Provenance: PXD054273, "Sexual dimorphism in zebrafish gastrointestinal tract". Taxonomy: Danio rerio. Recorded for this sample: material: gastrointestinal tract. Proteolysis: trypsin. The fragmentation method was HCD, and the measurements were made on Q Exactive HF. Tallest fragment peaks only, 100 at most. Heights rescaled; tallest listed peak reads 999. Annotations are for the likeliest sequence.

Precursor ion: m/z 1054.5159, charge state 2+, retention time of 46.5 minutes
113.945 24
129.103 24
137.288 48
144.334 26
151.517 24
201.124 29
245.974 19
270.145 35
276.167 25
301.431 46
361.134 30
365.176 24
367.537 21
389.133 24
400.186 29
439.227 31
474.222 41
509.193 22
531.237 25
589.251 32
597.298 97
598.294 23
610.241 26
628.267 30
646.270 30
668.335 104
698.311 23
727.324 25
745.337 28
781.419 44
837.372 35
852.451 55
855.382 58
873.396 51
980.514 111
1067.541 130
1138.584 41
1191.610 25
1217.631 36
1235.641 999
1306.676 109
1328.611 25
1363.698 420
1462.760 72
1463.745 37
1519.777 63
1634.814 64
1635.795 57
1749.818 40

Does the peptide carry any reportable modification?
Yes. Modification list: deamidation on N6.

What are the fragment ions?
201.12: b2
270.15: b3-H2O
276.17: y2
361.13: internal SSAD
389.13: internal SADN[Deamidated]
439.23: y3
474.22: b5
589.25: b6
597.30: y5
646.27: b7
668.34: y6
727.32: b8-H2O
745.34: b8
781.42: y7
852.45: y8
855.38: b10-H2O
873.40: b10
980.51: y10
1067.54: y11
1138.58: y12
1217.63: y13-H2O
1235.64: y13
1306.68: y14
1363.70: y15
1462.76: y16
1519.78: y17
1634.81: y18

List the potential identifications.
* LSSADN[Deamidated]GVGAPASGAALAGTYTR (99%)